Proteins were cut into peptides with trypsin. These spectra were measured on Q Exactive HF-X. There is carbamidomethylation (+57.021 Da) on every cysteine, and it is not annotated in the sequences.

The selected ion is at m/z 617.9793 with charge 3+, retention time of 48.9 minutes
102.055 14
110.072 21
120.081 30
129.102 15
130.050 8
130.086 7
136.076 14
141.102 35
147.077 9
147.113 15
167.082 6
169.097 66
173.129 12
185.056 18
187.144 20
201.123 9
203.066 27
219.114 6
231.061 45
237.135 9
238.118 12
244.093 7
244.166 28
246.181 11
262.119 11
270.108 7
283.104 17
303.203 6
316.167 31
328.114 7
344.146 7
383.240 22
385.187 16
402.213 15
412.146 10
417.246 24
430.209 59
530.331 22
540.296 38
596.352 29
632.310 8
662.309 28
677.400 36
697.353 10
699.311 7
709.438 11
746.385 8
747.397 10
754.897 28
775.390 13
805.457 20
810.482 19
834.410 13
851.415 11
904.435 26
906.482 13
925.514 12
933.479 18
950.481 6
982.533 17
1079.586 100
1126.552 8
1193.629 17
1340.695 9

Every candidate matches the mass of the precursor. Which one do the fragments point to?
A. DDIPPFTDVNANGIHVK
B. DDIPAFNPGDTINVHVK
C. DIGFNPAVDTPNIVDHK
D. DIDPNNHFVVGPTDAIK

Result: B, DDIPAFNPGDTINVHVK.

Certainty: 0.99
Fragment matches: H immonium at 110.072 | F immonium at 120.081 | y1-H2O at 129.102 | y1-NH3 at 130.086 | y1 at 147.113 | a2 at 203.066 | b2 at 231.061 | y2 at 246.181 | internal PGD at 270.108 | internal PAF at 316.167 | b3 at 344.146 | y3 at 383.240 | internal PAFN at 430.209 | y10++ at 540.296 | y5 at 596.352 | y6 at 709.438 | y14-NH3++ at 746.385 | y14++ at 754.897 | y7 at 810.482 | y8 at 925.514 | y9 at 982.533 | y10 at 1079.586 | y11 at 1193.629 | y12 at 1340.695